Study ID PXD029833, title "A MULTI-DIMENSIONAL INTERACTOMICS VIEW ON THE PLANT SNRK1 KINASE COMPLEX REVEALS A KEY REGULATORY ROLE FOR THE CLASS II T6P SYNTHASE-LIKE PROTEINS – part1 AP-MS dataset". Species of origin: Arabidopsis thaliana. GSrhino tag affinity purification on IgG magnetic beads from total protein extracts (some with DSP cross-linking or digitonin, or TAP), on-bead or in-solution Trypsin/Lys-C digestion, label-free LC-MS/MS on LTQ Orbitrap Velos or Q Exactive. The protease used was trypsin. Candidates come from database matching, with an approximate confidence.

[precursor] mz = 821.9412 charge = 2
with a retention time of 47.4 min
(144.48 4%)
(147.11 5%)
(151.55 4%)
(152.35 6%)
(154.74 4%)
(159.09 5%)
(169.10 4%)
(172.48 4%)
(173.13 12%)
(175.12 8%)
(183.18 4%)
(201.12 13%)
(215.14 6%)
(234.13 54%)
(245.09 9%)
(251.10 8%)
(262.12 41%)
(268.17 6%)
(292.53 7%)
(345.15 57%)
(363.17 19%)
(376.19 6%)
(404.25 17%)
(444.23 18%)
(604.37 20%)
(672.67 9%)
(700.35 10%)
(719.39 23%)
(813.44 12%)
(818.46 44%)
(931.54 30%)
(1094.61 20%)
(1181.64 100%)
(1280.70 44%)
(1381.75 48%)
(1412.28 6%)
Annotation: y1 at 147.11, internal-TV-CO at 173.13, internal-TV at 201.12, a2 at 234.13, b2-NH3 at 245.09, internal-SY at 251.10, b2 at 262.12, b3-H2O at 345.15, b3 at 363.17, y4 at 404.25, b4-H2O at 444.23, y6 at 604.37, y7 at 719.39, y8 at 818.46, y9 at 931.54, y10 at 1094.61, y11 at 1181.64, y12 at 1280.70, y13 at 1381.75
Ranked matches:
- NFTVSYLVDSLGLSK, probability 0.99
Calculated mass: 1641.8614 Da
Mass error: +3.9 ppm
Explained intensity: 85%
Bond coverage: 10 of 14
Measured neutral mass: 1641.868 Da
Order taken from the database: N1-F2, S10-L11, G12-S14